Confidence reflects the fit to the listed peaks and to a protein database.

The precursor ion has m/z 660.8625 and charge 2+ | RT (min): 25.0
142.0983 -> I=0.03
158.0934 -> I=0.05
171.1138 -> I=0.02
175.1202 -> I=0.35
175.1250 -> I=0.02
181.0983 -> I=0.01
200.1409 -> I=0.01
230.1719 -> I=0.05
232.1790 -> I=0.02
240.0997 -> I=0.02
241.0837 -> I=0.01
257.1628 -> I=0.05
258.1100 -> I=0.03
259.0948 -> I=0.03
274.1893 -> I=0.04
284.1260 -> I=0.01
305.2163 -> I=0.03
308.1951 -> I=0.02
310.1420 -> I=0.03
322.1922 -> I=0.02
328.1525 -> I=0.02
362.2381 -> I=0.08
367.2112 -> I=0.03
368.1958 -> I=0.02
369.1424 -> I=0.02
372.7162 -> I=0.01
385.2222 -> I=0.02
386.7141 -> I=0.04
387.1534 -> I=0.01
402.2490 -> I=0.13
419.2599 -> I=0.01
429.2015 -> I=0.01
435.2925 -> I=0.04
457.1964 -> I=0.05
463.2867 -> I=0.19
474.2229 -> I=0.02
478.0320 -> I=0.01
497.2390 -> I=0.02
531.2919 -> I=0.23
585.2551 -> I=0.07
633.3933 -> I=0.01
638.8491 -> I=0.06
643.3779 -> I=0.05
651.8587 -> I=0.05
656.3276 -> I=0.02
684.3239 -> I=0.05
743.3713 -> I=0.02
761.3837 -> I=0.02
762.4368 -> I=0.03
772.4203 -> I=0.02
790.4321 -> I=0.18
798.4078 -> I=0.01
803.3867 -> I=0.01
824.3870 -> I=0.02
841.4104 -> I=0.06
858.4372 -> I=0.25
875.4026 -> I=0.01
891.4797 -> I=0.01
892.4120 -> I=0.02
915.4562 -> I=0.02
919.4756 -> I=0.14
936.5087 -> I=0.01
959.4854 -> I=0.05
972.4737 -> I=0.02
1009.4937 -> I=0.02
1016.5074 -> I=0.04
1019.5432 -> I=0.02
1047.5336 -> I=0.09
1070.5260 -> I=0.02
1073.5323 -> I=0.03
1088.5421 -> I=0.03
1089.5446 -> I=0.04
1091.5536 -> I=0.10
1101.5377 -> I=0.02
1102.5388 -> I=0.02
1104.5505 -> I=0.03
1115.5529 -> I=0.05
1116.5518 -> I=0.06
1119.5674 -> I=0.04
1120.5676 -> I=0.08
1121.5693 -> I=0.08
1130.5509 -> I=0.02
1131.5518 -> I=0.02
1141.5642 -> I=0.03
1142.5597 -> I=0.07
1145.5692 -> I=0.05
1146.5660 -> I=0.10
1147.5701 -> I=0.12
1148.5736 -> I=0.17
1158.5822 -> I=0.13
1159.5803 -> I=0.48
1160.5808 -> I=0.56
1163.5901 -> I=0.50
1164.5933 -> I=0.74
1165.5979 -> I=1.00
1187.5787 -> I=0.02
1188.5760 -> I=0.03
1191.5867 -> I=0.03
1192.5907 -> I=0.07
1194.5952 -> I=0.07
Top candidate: [TMTpro]-GTPTEEQVR, probability 99%
Modified residues: a TMTpro tag on the N-terminus
Elemental formula: C49[13C]7H94N14[15N]2O20
Mass error: +7.5 ppm
Bond coverage: 7 of 8
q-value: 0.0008
Species: Mus musculus
Measured neutral mass: 1319.710 Da
Order taken from the database: T4-E5
Peak assignments: 175.1202 = y1, 274.1893 = y2, 402.2490 = y3, 531.2919 = y4, 761.3837 = y6, 858.4372 = y7, 959.4854 = y8, 362.2381 = b1, 463.2867 = b2, 790.4321 = b5, 919.4756 = b6, 1047.5336 = b7, 158.0934 = y1-NH3, 257.1628 = y2-NH3, 385.2222 = y3-NH3, 743.3713 = y6-H2O, 841.4104 = y7-NH3, 643.3779 = b4-H2O, 772.4203 = b5-H2O, 435.2925 = a2, 762.4368 = a5, 891.4797 = a6, 1019.5432 = a7, 651.8587 = p-H2O^2, 310.1420 = int PTE-H2O, 328.1525 = int PTE, 369.1424 = int EEQ-H2O, 387.1534 = int EEQ, 429.2015 = int TPTE, 457.1964 = int PTEE, 585.2551 = int PTEEQ, 684.3239 = int PTEEQV, 305.2163 = intact tag

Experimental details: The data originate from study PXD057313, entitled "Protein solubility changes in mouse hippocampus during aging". The sample was sourced from Mus musculus. Enzyme used for proteolysis: trypsin. MS instrument: Orbitrap Exploris 480 | fragmentation: HCD.